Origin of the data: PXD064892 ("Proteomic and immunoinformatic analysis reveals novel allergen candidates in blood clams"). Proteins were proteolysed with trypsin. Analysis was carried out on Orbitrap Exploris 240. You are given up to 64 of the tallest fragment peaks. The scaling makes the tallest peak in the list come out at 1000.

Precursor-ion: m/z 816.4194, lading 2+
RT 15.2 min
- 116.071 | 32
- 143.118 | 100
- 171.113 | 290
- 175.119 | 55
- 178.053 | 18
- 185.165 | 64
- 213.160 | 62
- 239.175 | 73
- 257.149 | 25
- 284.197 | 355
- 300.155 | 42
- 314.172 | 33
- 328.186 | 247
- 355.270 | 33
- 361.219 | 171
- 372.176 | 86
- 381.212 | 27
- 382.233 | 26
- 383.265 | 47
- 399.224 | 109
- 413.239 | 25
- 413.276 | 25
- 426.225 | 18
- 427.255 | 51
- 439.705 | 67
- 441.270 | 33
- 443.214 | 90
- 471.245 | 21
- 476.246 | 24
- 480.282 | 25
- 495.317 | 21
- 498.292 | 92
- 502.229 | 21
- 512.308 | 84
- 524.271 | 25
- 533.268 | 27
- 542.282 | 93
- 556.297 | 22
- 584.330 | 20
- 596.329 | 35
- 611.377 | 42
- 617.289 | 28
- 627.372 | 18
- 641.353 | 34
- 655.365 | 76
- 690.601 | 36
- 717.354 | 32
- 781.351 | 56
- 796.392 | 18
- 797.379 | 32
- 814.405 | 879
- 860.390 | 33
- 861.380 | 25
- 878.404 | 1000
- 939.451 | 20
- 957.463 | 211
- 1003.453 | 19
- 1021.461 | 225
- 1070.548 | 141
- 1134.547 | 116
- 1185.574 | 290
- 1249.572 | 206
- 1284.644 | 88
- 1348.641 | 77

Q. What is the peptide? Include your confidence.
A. AVLVDLE(+14.02)PGTM(+15.99)DSVR
Assignment confidence: 85%
Not ruled out: nothing close

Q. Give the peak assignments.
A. 878.40 y8, 814.41 y8-CH4SO, 284.20 b3, 171.11 b2, 1185.57 y11-CH4SO, 328.19 internal-LVD, 1021.46 y9, 957.46 y9-CH4SO, 1249.57 y11, 361.22 y3, 1070.55 y10-CH4SO, 1134.55 y10, 143.12 a2, 498.29 b5, 1284.64 y12-CH4SO, 372.18 internal-DLE(+14.02), 1348.64 y12, 439.71 y8 2+, 185.17 internal-VL-CO, 213.16 internal-VL, 781.35 y7, 175.12 y1, 427.26 internal-VLVD, 383.27 b4, 611.38 b6, 441.27 internal-LVDL, 355.27 a4, 860.39 y8-H2O, 717.35 y7-CH4SO, 480.28 b5-H2O, 257.15 internal-LE(+14.02), 861.38 y8-NH3, 476.25 y4, 471.25 internal-VDLE(+14.02), 502.23 y9-H2O 2+, 1003.45 y9-H2O